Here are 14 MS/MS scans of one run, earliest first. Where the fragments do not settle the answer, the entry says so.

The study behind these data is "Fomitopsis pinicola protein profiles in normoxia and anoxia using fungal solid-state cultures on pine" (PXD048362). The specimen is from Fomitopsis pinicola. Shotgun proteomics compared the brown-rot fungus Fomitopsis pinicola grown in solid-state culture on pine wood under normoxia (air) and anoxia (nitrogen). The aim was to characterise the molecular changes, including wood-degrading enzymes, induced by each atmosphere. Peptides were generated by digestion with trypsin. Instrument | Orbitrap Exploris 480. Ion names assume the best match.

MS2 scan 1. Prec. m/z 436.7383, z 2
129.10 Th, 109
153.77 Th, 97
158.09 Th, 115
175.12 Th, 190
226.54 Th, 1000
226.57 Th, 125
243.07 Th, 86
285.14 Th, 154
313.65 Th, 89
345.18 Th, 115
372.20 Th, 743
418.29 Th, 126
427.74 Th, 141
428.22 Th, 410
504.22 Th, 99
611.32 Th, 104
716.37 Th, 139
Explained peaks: none made
Interpretation: unassigned

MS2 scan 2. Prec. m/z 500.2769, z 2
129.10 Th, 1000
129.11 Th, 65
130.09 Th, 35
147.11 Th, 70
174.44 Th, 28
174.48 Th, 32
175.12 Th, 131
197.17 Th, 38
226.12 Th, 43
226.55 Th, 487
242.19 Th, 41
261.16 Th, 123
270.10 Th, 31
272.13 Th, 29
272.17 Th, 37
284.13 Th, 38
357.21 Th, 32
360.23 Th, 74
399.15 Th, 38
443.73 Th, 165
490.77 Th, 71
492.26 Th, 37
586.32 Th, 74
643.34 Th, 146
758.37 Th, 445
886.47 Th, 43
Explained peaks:
y_1 +R	175.12
y_2 +P	272.17
y_5 +ELE	643.34
y_6 +D	758.37
b_2 +KL	242.19
b_3 +D	357.21
imm. R	129.11
Interpretation: KLDELEPR
Probability correct: 0.65

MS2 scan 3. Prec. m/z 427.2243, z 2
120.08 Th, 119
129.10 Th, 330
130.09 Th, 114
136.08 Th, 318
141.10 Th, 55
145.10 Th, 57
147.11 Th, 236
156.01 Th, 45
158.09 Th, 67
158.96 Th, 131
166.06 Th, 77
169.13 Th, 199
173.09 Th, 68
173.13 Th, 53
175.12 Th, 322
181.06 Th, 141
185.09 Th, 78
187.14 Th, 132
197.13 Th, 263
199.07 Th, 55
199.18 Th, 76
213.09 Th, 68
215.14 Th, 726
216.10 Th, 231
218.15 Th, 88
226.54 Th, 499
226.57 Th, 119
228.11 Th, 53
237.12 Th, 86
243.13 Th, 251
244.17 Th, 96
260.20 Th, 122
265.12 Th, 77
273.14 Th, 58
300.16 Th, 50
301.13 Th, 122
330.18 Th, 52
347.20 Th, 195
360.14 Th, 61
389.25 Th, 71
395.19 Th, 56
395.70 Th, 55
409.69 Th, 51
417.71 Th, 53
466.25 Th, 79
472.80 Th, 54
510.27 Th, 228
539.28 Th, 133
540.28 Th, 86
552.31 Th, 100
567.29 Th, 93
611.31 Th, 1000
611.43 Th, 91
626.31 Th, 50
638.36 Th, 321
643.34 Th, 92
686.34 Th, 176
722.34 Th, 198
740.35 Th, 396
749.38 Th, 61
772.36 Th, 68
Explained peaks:
y_1 +R	175.12
y_3 +TA	347.20
y_4 +Y	510.27
y_5 +T	611.31
y_6 +E	740.35
b_2 +LE	243.13
y_1-NH3	158.09
y_3-NH3	330.18
y_6-H2O	722.34
a_2	215.14
imm. Y	136.08
Interpretation: LETYTAR
Probability correct: 0.85
Chemical formula: C37H60N10O13 | Share of listed intensity explained: 40% | Stretches of unproven order: T5-A6

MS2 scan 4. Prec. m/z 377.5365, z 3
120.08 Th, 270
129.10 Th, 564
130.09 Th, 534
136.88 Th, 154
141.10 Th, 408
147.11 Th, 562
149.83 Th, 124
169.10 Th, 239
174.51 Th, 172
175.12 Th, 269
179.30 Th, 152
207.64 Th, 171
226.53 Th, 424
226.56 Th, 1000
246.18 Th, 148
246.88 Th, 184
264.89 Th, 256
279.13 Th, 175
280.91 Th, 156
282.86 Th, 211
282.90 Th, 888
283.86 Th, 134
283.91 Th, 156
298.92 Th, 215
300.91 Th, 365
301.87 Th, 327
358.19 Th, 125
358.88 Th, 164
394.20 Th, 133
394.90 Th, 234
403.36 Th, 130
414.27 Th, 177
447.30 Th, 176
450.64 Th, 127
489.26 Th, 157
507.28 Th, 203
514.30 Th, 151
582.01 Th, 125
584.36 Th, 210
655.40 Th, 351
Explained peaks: none made
Interpretation: unknown

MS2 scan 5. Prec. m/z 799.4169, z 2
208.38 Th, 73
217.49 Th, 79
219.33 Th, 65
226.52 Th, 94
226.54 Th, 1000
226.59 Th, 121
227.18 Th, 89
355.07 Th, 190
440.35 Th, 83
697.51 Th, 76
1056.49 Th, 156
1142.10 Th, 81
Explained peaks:
y_12	1056.49
b_2 +IL	227.18
Interpretation: ILTTLSAGSSSTSSTGK
Probability correct: 0.60

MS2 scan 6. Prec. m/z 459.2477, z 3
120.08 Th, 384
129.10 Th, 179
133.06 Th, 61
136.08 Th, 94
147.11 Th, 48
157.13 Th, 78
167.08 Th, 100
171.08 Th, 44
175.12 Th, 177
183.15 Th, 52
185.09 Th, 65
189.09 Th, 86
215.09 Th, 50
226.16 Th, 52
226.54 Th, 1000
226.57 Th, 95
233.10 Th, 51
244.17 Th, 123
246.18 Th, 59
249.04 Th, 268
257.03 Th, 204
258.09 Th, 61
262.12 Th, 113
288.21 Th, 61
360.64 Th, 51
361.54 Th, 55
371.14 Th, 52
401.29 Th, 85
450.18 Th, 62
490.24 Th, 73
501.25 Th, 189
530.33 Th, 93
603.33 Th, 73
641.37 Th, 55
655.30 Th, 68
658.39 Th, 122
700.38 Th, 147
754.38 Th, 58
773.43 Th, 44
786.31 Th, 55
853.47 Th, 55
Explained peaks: none made
Interpretation: no confident match

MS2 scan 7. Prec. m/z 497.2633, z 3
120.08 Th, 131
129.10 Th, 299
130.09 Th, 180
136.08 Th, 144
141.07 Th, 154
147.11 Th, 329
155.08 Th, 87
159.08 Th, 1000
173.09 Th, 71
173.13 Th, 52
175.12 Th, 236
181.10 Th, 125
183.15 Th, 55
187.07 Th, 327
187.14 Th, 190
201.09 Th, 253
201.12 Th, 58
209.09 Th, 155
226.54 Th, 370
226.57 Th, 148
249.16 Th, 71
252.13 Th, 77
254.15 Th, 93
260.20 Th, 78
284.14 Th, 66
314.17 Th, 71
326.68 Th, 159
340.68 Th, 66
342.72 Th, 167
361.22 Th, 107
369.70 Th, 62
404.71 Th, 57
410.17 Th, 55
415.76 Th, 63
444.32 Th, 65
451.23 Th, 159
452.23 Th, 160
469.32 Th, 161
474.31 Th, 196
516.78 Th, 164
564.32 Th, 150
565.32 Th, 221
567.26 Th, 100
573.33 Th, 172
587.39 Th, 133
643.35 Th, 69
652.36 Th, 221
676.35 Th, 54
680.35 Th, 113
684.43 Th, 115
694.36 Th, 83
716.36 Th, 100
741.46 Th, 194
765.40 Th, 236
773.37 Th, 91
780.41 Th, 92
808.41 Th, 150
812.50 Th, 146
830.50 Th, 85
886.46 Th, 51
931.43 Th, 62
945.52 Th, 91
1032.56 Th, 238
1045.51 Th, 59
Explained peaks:
y_1 +R	175.12
y_3 +SV	361.22
y_9	945.52
y_10 +S	1032.56
y_10^2	516.78
y_13^2 +TAV	652.36
b_2 +GE	187.07
y_13-H2O^2	643.35
a_2	159.08
Interpretation: GETAVSAGGRDKSVR
Probability correct: 0.60
Likely interfering peptide: HRGDTLAGPLLSVR, charge 3, m/z 497.95; its peaks: y_4 474.31, y_5 587.39, b_6 680.35, y_7 741.46, b_8 808.41, y_8 812.50

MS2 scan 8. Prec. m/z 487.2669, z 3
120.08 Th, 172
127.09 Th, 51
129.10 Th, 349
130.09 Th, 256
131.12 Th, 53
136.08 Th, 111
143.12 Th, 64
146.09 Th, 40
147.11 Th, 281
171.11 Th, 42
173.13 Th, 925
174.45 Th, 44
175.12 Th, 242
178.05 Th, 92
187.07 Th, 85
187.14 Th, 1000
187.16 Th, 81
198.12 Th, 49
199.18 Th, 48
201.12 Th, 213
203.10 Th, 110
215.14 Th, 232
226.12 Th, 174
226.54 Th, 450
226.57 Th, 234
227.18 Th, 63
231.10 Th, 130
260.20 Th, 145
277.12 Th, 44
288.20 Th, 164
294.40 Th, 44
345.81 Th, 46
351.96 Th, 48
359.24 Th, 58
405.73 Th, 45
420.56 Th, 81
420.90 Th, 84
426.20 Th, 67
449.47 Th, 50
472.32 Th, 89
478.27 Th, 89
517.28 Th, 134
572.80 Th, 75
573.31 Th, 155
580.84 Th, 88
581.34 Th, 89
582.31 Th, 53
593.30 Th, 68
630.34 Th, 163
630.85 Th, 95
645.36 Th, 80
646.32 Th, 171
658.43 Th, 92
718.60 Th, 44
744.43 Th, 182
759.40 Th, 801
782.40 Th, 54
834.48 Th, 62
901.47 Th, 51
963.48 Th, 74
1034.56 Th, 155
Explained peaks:
y_1 +K	147.11
y_2 +L	260.20
y_4 +SM	478.27
y_5 +D	593.30
y_7 +KL	834.48
y_9 +AE	1034.56
y_11^2 +PQ	630.34
y_11^3	420.56
b_2 +TV	201.12
y_1-H2O	129.10
y_1-NH3	130.09
y_10-H2O^2	572.80
y_10-NH3^2	573.31
a_2	173.13
int. PQAE	426.20
y_11^3+i	420.90
Interpretation: TVPQAEKLDSMLK
Probability correct: 0.90
Chemical formula: C63H110N16O21S | Share of listed intensity explained: 34% | Stretches of unproven order: T1-V2, P3-Q4, A5-E6, K7-L8, S10-M11

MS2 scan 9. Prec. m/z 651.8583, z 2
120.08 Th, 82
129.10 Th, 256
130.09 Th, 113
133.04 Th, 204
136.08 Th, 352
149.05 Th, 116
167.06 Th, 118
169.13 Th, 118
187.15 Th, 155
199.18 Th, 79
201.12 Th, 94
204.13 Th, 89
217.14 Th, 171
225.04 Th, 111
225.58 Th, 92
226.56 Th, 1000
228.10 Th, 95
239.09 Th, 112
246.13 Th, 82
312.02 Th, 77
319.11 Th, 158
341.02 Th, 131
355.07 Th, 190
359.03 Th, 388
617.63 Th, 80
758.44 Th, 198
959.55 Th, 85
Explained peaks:
y_2 +GK	204.13
y_8	758.44
b_3 +TGC[Carbamidomethyl]	319.11
y_1-H2O	129.10
y_1-NH3	130.09
imm. C(cam)	133.04
Interpretation: TGC[Carbamidomethyl]LIADGVVLGK
Probability correct: 0.85
Chemical formula: C56H99N15O18S | Share of listed intensity explained: 21% | Stretches of unproven order: T1-C3, A6-L11, G12-K13

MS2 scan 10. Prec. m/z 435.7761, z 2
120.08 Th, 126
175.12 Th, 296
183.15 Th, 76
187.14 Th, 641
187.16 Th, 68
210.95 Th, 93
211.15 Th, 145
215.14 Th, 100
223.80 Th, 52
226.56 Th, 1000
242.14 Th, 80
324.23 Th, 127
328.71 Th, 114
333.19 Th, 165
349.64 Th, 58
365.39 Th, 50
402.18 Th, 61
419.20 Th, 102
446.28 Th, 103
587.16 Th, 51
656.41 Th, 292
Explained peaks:
y_2 +WK	333.19
y_3 +L	446.28
y_5 +PL	656.41
y_5^2	328.71
b_2 +TL	215.14
a_2	187.14
int. LPL	324.23
Interpretation: TLPLLWK
Probability correct: 0.20
Other possibilities: TLPILWK (confidence 0.05)

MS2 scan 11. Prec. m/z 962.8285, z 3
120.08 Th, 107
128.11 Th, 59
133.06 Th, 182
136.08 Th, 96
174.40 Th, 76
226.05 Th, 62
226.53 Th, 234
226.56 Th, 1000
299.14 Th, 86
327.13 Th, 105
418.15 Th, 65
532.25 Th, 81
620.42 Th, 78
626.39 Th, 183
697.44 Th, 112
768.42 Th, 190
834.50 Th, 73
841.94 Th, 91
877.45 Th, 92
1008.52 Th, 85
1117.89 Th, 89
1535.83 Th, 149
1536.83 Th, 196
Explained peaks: none made
Interpretation: unassigned

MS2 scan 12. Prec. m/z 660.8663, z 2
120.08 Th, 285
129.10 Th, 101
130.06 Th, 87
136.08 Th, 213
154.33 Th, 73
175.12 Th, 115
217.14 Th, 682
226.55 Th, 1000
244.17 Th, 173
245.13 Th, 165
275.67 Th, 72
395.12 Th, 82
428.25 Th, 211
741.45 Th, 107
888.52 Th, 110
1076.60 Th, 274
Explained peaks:
y_2 +PK	244.17
y_4 +PS	428.25
y_7 +SIL	741.45
y_8 +F	888.52
y_10 +ST	1076.60
b_2 +ML	245.13
y_1-H2O	129.10
a_2	217.14
imm. F	120.08
Interpretation: MLSTFSILPSPK
Probability correct: 0.90
Chemical formula: C61H101N13O17S | Share of listed intensity explained: 56% | Stretches of unproven order: M1-L2, S3-T4, S6-L8, P9-S10, P11-K12

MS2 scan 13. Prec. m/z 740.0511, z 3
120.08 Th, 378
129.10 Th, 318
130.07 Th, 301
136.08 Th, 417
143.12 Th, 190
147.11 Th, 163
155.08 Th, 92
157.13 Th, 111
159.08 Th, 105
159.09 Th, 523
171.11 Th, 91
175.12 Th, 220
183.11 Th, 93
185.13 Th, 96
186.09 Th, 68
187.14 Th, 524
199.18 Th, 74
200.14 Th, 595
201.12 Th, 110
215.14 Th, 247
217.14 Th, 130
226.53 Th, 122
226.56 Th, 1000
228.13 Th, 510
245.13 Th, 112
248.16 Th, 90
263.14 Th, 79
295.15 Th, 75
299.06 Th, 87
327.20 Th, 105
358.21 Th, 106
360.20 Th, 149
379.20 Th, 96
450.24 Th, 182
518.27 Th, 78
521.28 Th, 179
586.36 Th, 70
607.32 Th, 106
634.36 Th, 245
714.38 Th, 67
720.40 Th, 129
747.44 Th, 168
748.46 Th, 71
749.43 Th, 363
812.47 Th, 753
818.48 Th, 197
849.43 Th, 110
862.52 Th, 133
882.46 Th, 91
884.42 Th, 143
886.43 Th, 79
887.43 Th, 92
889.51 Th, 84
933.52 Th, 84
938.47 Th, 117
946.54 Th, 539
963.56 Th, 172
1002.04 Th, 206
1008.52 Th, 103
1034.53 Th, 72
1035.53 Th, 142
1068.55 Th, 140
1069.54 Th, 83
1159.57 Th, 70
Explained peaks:
y_1 +K	147.11
y_2 +T	248.16
y_3 +M	379.20
y_4 +A	450.24
y_5 +A	521.28
y_6 +I	634.36
y_7 +I	747.44
y_8 +A	818.48
y_9 +A	889.51
y_10 +G	946.54
b_2 +NI	228.13
b_3 +V	327.20
b_7	714.38
y_1-H2O	129.10
y_19-NH3^2	887.43
a_2	200.14
Interpretation: NIVTTNAEDGSGIGAAIIAAMTK
Probability correct: 0.99
Chemical formula: C93H160N26O34S | Share of listed intensity explained: 29% | Stretches of unproven order: N1-I2, T4-A7, E8-I13

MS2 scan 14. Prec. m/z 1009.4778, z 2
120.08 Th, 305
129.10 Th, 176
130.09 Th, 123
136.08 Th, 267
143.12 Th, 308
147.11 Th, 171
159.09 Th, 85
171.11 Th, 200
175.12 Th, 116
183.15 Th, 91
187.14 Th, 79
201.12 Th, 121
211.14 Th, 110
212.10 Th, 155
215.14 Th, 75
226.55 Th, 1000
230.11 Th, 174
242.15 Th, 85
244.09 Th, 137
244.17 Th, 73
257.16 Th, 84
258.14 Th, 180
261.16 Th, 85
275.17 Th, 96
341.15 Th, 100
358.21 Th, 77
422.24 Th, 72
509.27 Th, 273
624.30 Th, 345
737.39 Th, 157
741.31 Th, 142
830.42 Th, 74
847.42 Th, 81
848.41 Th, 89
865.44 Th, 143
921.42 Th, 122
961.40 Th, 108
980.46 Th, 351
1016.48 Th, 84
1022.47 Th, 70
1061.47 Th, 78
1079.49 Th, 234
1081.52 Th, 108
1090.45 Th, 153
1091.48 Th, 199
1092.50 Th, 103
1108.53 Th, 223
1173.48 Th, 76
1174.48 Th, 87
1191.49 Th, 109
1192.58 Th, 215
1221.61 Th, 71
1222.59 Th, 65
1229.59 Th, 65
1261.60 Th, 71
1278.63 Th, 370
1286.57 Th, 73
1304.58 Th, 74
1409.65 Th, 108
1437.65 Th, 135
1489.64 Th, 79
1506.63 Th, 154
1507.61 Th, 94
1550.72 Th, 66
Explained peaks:
y_1 +K	147.11
y_2 +P	244.17
y_7	847.42
y_9 +FS	1081.52
b_3 +AAS	230.11
y_1-H2O	129.10
y_1-NH3	130.09
b_3-H2O	212.10
imm. F	120.08
imm. W	159.09
Interpretation: AASLGEFNFFSAWMSQPK
Probability correct: 0.90
Chemical formula: C94H132N22O26S | Share of listed intensity explained: 15% | Stretches of unproven order: A1-S3, L4-F9, F10-S11, A12-Q16